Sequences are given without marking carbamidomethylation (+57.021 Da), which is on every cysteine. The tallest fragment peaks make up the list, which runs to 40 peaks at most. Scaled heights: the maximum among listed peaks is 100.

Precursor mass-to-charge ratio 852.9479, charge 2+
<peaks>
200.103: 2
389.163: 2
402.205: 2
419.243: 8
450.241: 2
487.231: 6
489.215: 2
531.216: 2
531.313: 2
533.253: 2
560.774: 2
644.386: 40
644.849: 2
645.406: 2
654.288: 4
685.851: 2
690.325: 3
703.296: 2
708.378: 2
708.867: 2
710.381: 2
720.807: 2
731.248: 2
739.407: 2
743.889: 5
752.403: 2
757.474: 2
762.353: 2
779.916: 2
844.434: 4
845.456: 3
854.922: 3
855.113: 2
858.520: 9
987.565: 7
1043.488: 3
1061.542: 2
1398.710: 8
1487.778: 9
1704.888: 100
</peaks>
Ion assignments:
| m/z | ion |
|---|---|
| 419.243 | y3 +PFR |
| 644.386 | y5 +PK |
| 757.474 | y6 +L |
| 858.520 | y7 +T |
| 987.565 | y8 +E |
| 708.378 | y11^2 +QNW |
| 743.889 | y12^2 +A |
| 1398.710 | y11-NH3 |
| 1043.488 | b9-H2O |
| 844.434 | precursor-NH3^2 |
| 1704.888 | precursor |
Suggested sequence: FAAQNWETLPKPFR 0.99
Elemental formula: C81H117N21O20 | Calculated monoisotopic mass: 1703.8784 Da | Precursor mass error: +1.7 ppm | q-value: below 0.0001 | From protein: Histidine--tRNA ligase (hisS, Q9A2P3) | Residues: 101-114 | Taxon: Caulobacter vibrioides | Neutral mass: 1703.881 Da

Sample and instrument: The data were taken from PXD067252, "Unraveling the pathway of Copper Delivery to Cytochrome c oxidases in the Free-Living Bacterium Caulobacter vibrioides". The sample material stems from Caulobacter vibrioides NA1000. The proteins were cleaved with trypsin. Mass spectrometer used: timsTOF Pro.